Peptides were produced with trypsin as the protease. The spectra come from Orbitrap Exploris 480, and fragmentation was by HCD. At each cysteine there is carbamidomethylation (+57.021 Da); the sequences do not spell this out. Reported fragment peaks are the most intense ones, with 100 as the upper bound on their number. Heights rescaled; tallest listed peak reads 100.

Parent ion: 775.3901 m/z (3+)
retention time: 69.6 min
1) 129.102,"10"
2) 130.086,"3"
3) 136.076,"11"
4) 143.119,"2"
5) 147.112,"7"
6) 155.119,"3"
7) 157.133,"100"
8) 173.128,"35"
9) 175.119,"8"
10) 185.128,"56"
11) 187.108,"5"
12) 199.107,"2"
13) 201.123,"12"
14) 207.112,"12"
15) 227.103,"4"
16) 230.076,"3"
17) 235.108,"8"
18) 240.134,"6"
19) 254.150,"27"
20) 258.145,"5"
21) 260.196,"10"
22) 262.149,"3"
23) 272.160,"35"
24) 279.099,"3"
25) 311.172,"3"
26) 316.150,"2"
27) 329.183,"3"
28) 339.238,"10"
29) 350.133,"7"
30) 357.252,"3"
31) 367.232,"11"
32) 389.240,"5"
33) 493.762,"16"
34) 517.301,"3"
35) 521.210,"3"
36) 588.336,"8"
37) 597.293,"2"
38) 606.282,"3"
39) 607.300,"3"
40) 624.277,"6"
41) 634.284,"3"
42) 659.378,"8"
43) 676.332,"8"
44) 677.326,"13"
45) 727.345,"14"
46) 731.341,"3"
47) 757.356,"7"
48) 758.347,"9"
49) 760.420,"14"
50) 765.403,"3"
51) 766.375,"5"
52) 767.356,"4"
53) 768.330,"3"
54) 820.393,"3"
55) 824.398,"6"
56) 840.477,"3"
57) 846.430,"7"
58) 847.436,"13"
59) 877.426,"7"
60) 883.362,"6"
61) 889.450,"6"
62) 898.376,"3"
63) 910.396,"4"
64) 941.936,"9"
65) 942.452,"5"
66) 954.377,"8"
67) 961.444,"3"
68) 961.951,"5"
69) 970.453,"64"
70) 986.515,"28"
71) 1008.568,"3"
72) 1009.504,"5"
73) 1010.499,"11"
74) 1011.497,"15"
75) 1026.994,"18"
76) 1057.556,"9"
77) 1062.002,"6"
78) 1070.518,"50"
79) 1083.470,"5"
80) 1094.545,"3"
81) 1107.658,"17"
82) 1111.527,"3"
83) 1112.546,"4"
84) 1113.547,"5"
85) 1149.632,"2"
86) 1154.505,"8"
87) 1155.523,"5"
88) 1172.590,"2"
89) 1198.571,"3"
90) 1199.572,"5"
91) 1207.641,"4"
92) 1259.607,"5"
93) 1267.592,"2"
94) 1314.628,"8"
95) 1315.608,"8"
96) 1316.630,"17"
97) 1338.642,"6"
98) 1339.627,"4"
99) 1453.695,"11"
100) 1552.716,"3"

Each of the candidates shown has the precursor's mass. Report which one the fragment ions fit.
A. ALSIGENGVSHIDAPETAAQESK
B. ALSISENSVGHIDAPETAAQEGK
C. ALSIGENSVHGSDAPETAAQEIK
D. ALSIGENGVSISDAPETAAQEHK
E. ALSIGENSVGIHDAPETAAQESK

Selected: C, ALSIGENSVHGSDAPETAAQEIK.

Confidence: very likely
Matched peaks: y1-H2O (129.102) | y1-NH3 (130.086) | y1 (147.112) | a2 (157.133) | int LS-CO (173.128) | b2 (185.128) | int SV (187.108) | int PE-CO (199.107) | int LS (201.123) | int PE (227.103) | int SIG-H2O (240.134) | b3-H2O (254.150) | int SIG (258.145) | y2 (260.196) | b3 (272.160) | b4-H2O (367.232) | y3 (389.240) | y9++ (493.762) | y4 (517.301) | y5 (588.336) | y6 (659.378) | y14++ (727.345) | y7 (760.420) | y16++ (820.393) | b17-H2O++ (824.398) | y17++ (877.426) | y8 (889.450) | y18++ (941.936) | y19-H2O++ (961.444) | y19-NH3++ (961.951) | y19++ (970.453) | y9 (986.515) | y20++ (1026.994) | y10 (1057.556) | y21-NH3++ (1062.002) | y21++ (1070.518) | y11 (1172.590) | y12 (1259.607) | b13 (1267.592) | y13 (1316.630) | b14 (1338.642) | y14 (1453.695)